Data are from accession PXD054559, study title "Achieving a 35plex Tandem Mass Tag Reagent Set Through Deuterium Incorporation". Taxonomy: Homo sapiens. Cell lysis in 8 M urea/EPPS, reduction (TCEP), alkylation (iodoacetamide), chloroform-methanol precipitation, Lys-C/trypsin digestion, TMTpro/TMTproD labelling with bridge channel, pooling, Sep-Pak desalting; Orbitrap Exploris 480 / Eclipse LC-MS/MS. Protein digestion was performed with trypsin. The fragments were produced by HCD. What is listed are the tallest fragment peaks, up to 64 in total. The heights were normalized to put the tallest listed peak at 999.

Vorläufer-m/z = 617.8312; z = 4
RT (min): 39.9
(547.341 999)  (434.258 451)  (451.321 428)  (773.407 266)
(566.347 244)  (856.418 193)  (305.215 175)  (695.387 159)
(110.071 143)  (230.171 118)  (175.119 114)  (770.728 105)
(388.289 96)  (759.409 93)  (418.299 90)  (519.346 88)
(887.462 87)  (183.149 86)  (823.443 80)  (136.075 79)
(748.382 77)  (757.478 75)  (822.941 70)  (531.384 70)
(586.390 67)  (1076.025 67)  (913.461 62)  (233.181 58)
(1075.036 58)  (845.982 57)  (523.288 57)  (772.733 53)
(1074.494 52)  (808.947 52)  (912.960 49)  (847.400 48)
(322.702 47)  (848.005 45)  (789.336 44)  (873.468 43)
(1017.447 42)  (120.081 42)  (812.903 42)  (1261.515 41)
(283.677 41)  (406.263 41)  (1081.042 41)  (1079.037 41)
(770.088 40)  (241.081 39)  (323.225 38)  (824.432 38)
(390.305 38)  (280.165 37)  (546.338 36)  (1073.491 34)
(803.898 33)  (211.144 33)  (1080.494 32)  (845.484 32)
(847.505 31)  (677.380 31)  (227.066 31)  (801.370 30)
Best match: [TMTpro]-EIPLSETERGEVEEDK[TMTpro] - almost certain, 99%
Elemental formula: C93[13C]14H176N22[15N]4O39
Precursor mass error: +0.7 ppm
Intensity explained: 63%
Backbone bonds with an ion: 11 of 15
Protein match: Golgin subfamily B member 1 (GOLGB1, Q14789)
Protein's organism: Homo sapiens
Measured neutral mass: 2467.296 Da
Peak labels: 183.15 is int(IP-CO) | 211.14 is int(IP) | 283.68 is y2++ | 305.22 is tag ion | 406.26 is a1+ | 434.26 is b1+ | 451.32 is y1+ | 519.35 is a2+ | 547.34 is b2+ | 566.35 is y2+ | 677.38 is y3-H2O+ | 695.39 is y3+ | 748.38 is y10++ | 757.48 is b4+ | 773.41 is b11++ | 803.90 is y11-H2O++ | 812.90 is y11++ | 822.94 is b12++ | 823.44 is precursor+++ | 824.43 is y4+ | 856.42 is y12++ | 887.46 is b13++ | 912.96 is y13++ | 913.46 is y13++ iso1